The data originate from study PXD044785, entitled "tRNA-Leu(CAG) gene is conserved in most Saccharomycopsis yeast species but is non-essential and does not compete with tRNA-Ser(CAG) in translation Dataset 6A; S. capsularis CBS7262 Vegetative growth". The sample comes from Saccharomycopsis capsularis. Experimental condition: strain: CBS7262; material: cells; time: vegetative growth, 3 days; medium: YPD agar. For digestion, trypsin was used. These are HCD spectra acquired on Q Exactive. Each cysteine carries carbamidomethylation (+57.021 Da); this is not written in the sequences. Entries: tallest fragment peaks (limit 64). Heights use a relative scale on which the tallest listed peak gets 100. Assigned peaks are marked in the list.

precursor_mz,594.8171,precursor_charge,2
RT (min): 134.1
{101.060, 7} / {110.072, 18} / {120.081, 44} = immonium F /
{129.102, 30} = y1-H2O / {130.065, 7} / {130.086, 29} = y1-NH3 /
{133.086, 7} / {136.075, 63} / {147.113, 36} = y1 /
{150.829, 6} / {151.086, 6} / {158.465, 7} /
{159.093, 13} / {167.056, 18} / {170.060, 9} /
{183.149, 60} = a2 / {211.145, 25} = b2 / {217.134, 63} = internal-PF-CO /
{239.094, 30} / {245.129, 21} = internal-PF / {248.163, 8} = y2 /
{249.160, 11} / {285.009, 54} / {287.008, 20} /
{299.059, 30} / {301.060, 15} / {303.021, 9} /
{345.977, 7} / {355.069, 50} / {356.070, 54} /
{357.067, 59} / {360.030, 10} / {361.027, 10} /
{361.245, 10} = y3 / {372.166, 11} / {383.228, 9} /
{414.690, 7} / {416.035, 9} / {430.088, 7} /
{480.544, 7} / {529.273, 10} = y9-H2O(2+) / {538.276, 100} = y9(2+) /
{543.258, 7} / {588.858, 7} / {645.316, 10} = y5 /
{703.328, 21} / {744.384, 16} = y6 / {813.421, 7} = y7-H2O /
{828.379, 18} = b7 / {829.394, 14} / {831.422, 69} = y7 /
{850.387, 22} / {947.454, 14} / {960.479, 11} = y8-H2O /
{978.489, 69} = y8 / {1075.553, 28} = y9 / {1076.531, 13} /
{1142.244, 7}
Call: LPFSVFDLTK and a sodium ion in place of a proton (+21.982 Da), position not fixed by the fragments
Estimated probability: 90%
Neutral mass: 1187.620 Da